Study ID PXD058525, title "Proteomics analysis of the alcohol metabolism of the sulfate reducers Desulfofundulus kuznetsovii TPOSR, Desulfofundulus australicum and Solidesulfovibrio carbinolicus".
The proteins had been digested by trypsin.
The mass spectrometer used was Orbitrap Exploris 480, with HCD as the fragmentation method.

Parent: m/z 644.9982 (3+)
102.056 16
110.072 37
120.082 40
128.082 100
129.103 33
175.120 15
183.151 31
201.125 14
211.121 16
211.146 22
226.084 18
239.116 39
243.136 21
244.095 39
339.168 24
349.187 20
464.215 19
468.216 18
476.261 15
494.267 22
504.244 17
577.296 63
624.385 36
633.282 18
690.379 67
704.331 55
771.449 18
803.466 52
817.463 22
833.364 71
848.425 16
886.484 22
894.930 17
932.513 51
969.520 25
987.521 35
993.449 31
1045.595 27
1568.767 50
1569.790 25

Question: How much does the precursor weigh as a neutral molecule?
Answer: 1931.973 Da, which is the difference m/z − 1.00728 multiplied by 3.

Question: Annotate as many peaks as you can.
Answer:
175.120,y1 +R
504.244,y4 +EEA
633.282,y5 +E
704.331,y6 +A
833.364,y7 +E
624.385,b6
771.449,b7 +F
886.484,b8 +D
987.521,b9 +T
494.267,b9²⁺
969.520,b9-H2O
102.056,immonium E
120.082,immonium F

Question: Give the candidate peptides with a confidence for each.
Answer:
1. SRPVALFDTIEAEEEAR, probability 0.99
Likely interfering peptide: ENLELILDSSR (2+, m/z 644.85): b2 244.095, y4 464.215, y5 577.296, y6 690.379, y7 803.466, y8 932.513, y9 1045.595